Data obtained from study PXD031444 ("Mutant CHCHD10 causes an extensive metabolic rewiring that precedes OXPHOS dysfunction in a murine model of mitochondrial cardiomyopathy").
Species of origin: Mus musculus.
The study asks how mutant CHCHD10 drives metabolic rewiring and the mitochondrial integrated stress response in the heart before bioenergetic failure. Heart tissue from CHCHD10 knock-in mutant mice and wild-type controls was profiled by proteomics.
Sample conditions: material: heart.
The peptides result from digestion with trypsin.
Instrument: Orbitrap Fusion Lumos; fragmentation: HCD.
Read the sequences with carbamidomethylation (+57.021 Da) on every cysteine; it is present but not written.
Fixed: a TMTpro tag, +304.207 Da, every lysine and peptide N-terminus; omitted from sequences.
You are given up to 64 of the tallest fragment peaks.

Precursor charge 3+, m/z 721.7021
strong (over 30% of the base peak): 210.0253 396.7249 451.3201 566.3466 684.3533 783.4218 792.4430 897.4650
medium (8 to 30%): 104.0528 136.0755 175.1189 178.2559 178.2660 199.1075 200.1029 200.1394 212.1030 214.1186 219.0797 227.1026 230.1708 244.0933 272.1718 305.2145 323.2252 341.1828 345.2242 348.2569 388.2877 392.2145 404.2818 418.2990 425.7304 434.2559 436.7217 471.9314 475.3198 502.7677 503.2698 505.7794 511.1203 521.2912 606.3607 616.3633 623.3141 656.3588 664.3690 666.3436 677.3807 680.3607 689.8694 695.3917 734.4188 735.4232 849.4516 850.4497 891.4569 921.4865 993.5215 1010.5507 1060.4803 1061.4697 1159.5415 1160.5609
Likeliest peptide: ESYVNLCSNPEDK (prob. 99%)
PTMs: only the fixed ones
Formula: C80[13C]14H149N19[15N]4O32S
Calculated mass: 2162.0811 Da
Mass error: +1.6 ppm
Backbone bonds with an ion: 11 of 12
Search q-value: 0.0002
Protein: Cullin-5 (Cul5, Q9D5V5)
Protein's organism: Mus musculus
Precursor neutral mass: 2162.084 Da
Residues the ladder does not order: S8-N9
Explained peaks:
136.0755 imm(Y)
199.1075 internal PE-CO
212.1030 internal NP
214.1186 internal VN
227.1026 internal PE
305.2145 tag ion
396.7249 y4 2+
434.2559 b1
451.3201 y1
521.2912 b2
566.3466 y2
656.3588 a3
666.3436 b3-H2O
677.3807 y3-H2O
684.3533 b3
695.3917 y3
783.4218 b4
792.4430 y4
897.4650 b5
993.5215 y6
1010.5507 b6